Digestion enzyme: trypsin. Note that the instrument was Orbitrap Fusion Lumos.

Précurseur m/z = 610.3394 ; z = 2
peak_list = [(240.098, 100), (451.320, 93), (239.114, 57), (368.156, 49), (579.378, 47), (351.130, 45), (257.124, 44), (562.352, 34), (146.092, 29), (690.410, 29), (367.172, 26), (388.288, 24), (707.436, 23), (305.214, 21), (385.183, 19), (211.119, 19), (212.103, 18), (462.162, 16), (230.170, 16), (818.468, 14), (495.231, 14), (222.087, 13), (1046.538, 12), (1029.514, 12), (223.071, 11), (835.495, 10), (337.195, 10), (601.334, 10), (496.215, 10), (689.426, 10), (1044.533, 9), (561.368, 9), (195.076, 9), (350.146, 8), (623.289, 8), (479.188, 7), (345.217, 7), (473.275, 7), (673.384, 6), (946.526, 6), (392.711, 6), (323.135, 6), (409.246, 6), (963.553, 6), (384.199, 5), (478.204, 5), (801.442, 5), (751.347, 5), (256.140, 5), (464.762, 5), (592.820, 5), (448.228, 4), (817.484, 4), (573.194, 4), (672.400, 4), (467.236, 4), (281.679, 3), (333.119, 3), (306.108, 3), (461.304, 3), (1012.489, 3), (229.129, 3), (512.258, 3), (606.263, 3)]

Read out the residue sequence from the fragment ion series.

The precursor at m/z 610.3394 with charge 2+ has a neutral mass of 1218.664 Da.

y ladder (C-terminus first), start = water + proton (19.018):
y1 451.320: +432.302 = K(+304.21)
y2 579.378: +128.058 = Q
y3 707.436: +128.058 = Q
y4 835.495: +128.059 = Q
y5 963.553: +128.058 = Q
Remainder from the last y ion to MH+: 256.12 = perhaps Q + Q

The b series goes from the N-terminus, and its starting value is a proton (1.007):
b2 257.124: +256.117 = perhaps Q + Q
b3 385.183: +128.059 = Q

Together the steps give (256.117 Da)QQQQK[TMTpro], with each open stretch written as its mass.

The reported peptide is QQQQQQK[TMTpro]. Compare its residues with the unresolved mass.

- QQ: calculated 256.117, observed 256.117
The peptide's calculated mass is 1218.664 Da.

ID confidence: very strong
Fragment ions: {"451.320": "y1", "579.378": "y2", "707.436": "y3", "835.495": "y4", "963.553": "y5", "257.124": "b2", "385.183": "b3", "561.368": "y2-H2O", "562.352": "y2-NH3", "689.426": "y3-H2O", "690.410": "y3-NH3", "817.484": "y4-H2O", "818.468": "y4-NH3", "946.526": "y5-NH3", "239.114": "b2-H2O", "240.098": "b2-NH3", "367.172": "b3-H2O", "368.156": "b3-NH3", "495.231": "b4-H2O", "496.215": "b4-NH3", "623.289": "b5-H2O", "751.347": "b6-H2O", "229.129": "a2", "601.334": "parent-H2O(2+)", "305.214": "intact tag"}